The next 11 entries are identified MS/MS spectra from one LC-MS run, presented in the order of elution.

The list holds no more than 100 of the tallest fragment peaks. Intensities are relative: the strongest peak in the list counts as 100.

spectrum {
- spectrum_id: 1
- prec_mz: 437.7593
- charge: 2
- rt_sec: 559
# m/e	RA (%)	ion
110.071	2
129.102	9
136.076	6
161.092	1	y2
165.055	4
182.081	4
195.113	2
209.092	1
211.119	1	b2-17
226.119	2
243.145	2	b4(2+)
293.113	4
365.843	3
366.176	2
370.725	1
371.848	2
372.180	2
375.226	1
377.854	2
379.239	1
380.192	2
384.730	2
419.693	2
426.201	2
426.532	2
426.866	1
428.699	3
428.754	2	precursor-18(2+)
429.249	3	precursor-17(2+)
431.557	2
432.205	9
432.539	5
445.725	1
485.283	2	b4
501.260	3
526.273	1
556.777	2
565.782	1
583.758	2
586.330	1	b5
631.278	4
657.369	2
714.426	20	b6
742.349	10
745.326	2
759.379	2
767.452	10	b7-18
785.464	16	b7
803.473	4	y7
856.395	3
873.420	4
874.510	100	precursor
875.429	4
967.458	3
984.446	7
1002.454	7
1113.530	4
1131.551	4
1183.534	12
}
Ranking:
1. AREKTKAA - probable
Modifications: none
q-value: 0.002
From protein: Max dimerization protein 4 (MXD4, Q14582)
Protein positions: 38-45
Species: Homo sapiens

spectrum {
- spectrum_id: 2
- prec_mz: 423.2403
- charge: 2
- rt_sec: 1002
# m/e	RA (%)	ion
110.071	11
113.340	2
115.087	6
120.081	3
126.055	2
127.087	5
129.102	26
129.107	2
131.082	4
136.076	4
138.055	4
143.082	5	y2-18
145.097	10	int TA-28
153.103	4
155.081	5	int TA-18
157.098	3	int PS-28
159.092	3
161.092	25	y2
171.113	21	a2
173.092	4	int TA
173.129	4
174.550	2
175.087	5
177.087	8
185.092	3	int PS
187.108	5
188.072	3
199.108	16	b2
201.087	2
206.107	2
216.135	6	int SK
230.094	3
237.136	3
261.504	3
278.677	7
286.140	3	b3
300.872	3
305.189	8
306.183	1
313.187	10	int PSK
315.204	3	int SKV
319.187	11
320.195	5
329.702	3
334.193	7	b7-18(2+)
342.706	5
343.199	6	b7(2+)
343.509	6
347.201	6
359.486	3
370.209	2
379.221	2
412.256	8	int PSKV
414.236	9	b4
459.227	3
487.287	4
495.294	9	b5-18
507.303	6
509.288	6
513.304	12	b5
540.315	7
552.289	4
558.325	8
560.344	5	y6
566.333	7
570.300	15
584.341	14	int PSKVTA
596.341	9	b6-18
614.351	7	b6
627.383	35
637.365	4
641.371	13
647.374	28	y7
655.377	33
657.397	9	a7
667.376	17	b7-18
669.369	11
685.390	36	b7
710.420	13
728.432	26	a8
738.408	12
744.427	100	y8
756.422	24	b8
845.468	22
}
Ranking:
1. TPSKVTAAA - secure
Modifications: none
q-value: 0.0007
From protein: Nucleoprotein TPR (TPR, P12270)
Protein positions: 1677-1685
Species: Homo sapiens

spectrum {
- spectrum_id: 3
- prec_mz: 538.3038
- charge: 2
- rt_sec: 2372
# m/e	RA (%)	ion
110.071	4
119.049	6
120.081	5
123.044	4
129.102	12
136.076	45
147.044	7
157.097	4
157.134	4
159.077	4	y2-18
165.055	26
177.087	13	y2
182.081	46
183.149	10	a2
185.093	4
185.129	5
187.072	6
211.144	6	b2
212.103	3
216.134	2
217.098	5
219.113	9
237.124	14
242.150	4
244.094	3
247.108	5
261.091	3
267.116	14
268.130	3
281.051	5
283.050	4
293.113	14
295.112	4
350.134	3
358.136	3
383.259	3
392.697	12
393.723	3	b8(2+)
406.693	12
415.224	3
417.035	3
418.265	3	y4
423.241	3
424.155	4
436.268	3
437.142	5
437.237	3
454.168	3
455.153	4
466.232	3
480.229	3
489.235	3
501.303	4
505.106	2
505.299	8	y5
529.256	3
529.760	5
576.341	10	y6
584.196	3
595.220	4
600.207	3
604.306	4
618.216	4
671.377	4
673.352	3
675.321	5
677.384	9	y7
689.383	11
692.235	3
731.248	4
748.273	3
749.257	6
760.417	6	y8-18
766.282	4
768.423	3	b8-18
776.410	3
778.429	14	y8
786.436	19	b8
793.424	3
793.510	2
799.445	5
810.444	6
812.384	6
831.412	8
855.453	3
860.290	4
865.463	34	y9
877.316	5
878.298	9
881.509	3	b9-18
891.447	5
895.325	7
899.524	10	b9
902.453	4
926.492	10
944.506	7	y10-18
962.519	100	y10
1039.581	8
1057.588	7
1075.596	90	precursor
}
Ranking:
1. LPSTTASKISA - secure
Modifications: none
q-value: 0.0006
From protein: Immunoglobulin mu Fc receptor (FCMR, O60667)
Protein positions: 205-215
Species: Homo sapiens

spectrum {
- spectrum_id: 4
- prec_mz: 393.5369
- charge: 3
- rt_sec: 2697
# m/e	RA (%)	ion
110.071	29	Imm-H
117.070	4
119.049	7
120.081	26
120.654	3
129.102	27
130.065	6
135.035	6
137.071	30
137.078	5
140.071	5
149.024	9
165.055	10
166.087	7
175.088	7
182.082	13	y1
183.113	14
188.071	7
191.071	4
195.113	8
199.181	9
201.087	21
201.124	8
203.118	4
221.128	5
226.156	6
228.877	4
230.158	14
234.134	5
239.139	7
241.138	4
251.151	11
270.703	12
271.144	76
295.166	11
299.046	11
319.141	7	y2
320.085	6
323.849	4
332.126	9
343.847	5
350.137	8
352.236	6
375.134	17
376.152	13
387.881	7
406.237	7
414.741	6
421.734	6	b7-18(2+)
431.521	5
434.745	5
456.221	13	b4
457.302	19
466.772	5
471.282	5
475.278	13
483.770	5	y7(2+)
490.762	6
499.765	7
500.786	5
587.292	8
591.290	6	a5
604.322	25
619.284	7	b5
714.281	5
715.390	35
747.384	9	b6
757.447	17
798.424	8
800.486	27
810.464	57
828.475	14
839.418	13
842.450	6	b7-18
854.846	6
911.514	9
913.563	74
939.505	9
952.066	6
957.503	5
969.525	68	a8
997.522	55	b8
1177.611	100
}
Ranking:
1. [Gln->pyro-Glu]-QTSRYKLHY - probable
Modifications: cyclisation to pyroglutamate on the N-terminus
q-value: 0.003
From protein: Trafficking protein particle complex subunit 1 (TRAPPC1, Q9Y5R8)
Protein positions: 65-73
Species: Homo sapiens

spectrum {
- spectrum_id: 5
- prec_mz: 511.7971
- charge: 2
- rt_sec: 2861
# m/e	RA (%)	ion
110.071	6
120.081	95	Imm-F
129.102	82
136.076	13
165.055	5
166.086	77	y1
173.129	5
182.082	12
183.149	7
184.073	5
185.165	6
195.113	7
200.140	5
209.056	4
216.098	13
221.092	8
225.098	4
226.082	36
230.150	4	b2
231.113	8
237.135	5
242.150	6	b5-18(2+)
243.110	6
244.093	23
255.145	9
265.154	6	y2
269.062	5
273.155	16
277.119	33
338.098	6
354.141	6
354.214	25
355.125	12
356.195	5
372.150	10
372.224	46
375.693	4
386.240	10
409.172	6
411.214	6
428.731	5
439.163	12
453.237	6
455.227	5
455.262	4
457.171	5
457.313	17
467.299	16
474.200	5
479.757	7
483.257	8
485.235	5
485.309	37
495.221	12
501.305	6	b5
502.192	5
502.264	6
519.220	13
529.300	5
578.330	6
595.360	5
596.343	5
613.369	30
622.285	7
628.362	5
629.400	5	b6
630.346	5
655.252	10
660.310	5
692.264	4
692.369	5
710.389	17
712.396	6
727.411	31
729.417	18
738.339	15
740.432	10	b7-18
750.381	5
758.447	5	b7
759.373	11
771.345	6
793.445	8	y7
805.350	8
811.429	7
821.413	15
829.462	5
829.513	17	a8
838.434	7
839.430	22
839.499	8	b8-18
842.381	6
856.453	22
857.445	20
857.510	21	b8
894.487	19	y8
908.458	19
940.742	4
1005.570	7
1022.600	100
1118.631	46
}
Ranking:
1. KTSLAKEVF - secure
Modifications: none
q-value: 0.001
From protein: BTB/POZ domain-containing protein KCTD12 (KCTD12, Q96CX2)
Protein positions: 241-249
Species: Homo sapiens

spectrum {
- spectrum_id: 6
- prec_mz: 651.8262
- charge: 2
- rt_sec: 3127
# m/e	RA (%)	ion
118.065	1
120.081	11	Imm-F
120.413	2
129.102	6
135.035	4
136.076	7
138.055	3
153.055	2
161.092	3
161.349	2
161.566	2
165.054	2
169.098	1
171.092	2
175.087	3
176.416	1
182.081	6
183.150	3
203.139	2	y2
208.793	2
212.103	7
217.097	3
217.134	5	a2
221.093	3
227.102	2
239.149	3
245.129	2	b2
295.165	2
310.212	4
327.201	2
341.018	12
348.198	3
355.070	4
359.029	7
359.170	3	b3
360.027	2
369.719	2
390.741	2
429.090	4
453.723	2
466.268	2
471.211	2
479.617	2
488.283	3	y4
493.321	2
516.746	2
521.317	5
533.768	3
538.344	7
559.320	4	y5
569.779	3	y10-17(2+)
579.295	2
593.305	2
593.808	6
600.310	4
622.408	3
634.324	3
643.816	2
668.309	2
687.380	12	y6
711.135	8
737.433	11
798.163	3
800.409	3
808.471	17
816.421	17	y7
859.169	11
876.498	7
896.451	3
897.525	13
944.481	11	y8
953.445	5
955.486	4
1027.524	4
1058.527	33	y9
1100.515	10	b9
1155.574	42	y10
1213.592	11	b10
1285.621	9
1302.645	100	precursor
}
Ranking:
1. FPNQEQARELA - secure
Modifications: none
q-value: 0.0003
From protein: Thymidine phosphorylase (TYMP, P19971)
Protein positions: 242-252
Species: Homo sapiens

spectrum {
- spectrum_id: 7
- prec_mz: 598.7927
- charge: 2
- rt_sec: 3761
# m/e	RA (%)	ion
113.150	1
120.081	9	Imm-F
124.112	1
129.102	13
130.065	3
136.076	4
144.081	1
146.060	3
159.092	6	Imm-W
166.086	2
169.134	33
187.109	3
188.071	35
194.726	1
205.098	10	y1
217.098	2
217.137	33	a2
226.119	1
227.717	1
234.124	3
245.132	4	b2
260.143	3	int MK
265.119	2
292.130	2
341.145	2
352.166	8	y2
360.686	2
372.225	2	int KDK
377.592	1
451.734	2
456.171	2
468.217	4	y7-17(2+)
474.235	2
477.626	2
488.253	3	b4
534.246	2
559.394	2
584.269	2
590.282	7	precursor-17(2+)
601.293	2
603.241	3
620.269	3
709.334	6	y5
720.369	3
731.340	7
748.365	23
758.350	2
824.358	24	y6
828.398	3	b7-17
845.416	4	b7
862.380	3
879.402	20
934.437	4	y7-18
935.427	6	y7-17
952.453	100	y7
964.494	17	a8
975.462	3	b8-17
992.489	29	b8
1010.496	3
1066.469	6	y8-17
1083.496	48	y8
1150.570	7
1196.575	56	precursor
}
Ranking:
1. IMKDKDNFW - secure
Modifications: none
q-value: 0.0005
From protein: Actin-related protein 2 (ACTR2, P61160)
Protein positions: 364-372
Species: Homo sapiens

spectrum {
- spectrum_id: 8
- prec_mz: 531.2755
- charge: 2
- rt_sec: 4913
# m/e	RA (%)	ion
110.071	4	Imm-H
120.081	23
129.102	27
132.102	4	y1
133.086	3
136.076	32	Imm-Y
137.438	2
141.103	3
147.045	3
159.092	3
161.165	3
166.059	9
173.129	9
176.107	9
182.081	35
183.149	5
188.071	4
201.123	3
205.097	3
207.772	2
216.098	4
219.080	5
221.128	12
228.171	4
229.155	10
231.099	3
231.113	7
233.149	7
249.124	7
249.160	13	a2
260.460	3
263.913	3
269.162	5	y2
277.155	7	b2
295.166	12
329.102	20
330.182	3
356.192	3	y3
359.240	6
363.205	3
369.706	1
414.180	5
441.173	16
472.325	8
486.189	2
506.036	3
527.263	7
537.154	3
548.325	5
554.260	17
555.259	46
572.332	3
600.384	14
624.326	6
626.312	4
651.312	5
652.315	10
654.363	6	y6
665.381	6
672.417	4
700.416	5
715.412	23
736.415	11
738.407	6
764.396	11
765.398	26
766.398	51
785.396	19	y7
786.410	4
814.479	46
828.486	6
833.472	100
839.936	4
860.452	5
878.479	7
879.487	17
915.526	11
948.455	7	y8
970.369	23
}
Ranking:
1. IYMNLASHI - probable
Modifications: none
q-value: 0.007
From protein: Transcriptional repressor p66-beta (GATAD2B, Q8WXI9)
Protein positions: 316-324
Species: Homo sapiens
Likely also present: FTVDQIRAI, charge 2, m/z 531.80; its peaks: b2 249.124, y3 359.240, y4 472.325, y5 600.384, y6 715.412, y7 814.479, y8 915.526

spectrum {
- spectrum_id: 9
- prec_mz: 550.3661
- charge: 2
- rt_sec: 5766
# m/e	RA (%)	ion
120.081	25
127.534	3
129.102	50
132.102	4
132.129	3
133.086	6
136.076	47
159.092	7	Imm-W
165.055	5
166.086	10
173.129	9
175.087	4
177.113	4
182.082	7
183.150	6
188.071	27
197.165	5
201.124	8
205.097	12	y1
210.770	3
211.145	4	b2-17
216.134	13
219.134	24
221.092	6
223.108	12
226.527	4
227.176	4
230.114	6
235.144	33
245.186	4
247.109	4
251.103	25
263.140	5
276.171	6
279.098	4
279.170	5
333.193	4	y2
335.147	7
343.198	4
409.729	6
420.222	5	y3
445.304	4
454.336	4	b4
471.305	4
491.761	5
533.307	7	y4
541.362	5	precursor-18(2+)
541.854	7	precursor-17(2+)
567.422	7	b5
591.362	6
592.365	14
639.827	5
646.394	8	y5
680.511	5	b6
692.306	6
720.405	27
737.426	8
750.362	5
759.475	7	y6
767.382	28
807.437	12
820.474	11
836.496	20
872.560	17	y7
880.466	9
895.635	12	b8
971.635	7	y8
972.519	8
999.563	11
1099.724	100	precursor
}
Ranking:
1. KVLLILSKW - probable
Modifications: none
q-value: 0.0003
From protein: Ectopic P granules protein 5 homolog (EPG5, Q9HCE0)
Protein positions: 2394-2402
Species: Homo sapiens

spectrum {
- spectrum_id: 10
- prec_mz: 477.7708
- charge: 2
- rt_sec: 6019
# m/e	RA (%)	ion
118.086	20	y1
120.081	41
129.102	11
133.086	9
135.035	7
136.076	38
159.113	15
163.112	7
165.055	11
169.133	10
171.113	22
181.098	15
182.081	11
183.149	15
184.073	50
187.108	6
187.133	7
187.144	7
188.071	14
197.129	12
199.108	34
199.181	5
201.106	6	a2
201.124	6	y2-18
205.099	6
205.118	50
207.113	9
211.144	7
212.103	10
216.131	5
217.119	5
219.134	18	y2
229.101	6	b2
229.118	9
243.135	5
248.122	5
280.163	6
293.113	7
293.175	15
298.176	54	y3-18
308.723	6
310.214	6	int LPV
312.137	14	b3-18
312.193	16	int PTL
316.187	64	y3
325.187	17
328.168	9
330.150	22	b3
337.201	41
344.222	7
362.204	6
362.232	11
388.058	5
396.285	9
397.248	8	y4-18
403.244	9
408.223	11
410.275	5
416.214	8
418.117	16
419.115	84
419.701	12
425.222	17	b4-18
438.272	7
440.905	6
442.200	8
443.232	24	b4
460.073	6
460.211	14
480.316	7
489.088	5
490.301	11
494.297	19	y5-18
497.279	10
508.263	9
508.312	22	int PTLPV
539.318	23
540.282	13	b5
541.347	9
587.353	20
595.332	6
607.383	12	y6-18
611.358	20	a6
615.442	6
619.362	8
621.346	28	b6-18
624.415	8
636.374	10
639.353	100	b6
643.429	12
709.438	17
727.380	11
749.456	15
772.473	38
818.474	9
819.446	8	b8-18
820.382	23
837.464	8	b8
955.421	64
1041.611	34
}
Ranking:
1. MPTLPVPTV - secure
Modifications: none
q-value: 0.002
From protein: A disintegrin and metalloproteinase with thrombospondin motifs 2 (ADAMTS2, O95450)
Protein positions: 1120-1128
Species: Homo sapiens

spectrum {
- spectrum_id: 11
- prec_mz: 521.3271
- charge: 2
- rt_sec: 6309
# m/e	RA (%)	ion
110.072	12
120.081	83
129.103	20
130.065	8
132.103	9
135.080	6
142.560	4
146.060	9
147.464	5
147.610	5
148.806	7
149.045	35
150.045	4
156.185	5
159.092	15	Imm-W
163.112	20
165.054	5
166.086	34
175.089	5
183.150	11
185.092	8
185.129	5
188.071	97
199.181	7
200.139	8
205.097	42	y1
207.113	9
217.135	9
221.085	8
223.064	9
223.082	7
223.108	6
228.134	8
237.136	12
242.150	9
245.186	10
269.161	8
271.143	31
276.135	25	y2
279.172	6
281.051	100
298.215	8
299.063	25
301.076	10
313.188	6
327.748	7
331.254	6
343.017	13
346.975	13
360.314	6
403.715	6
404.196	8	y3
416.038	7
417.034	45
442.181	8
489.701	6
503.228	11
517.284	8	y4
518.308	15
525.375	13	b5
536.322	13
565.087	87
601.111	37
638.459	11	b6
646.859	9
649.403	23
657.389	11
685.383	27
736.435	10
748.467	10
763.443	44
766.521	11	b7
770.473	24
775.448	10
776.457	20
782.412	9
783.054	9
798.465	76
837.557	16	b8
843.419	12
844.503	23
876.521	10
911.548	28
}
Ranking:
1. KVLALIQAW - probable
Modifications: none
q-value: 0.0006
From protein: TOM1-like protein 2 (TOM1L2, Q6ZVM7)
Protein positions: 116-124
Species: Homo sapiens

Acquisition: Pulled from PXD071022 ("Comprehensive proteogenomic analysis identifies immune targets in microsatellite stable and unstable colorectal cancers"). Sample: Homo sapiens. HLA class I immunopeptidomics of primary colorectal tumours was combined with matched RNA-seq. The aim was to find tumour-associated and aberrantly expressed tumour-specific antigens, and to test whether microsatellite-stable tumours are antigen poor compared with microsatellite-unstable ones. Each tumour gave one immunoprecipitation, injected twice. Undigested sample; no protease applied. Instrument = Orbitrap Ascend.